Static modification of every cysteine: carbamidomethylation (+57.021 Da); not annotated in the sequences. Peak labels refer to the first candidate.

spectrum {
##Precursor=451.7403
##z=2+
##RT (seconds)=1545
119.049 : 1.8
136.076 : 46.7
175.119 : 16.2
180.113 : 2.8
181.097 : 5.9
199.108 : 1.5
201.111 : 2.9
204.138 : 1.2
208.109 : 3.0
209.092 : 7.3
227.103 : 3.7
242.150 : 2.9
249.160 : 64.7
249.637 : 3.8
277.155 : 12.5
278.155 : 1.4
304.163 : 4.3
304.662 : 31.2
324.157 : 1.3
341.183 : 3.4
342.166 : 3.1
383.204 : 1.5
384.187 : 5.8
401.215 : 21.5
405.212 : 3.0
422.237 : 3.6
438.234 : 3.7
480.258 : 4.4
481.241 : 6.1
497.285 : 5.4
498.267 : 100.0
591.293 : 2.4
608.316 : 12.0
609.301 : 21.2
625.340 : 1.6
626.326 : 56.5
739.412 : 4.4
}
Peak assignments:
  136.08 immonium Y
  175.12 y1
  199.11 internal PQ(deam)-28
  227.10 internal PQ(deam)
  242.15 internal IQ
  249.16 a2
  249.64 y4^2
  277.16 b2
  304.16 y2
  324.16 internal PPQ(deam)
  383.20 y3-18
  384.19 y3-17
  401.22 y3
  405.21 b3
  480.26 y4-18
  481.24 y4-17
  498.27 y4
  609.30 y5-17
  626.33 y5
  739.41 y6
Possible identities:
  YIQPPQ(deam)R [near certain]
Modifications: deamidation on Q6; Monoisotopic mass: 901.4658 Da; Explained intensity: 80%; Bond coverage: 6 of 6; Protein match: Cas scaffolding protein family member 4 (CASS4, Q9NQ75)

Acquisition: Organism(s): Homo sapiens. The sample was digested using trypsin. The peptide ions were fragmented by HCD.